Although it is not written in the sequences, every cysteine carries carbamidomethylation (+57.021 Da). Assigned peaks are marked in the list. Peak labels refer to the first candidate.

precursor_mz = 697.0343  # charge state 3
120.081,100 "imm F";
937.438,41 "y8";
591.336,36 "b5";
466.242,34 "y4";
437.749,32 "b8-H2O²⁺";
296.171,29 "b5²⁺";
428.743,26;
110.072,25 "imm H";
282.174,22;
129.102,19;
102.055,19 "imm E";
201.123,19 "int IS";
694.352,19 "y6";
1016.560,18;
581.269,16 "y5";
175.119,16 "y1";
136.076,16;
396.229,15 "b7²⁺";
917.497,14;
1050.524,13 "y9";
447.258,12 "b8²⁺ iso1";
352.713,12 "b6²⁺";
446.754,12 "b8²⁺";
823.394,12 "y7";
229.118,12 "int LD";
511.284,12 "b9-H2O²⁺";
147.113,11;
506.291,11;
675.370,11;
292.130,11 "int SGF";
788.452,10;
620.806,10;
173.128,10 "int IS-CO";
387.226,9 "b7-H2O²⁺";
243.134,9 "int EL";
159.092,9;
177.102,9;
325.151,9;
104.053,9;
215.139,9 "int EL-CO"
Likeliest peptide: SRPLHISTFINELDSGFR, 99%
PTMs: none | Formula: C93H145N27O28 | Calculated monoisotopic mass: 2088.0752 Da | Mass error: +2.8 ppm | Explained intensity: 72% | Bonds covered: 11 of 17 | Protein match: Translin (TSN, Q15631) | Protein positions: 165-182 | Neutral mass: 2088.081 Da

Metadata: Sample organism: Homo sapiens. Sample details: run type: fraction series; strain: HCCLM3; material: cells; health: hepatocellular carcinoma; method: Q Exactive, data-dependent LC-MS/MS. Peptides were fragmented with HCD.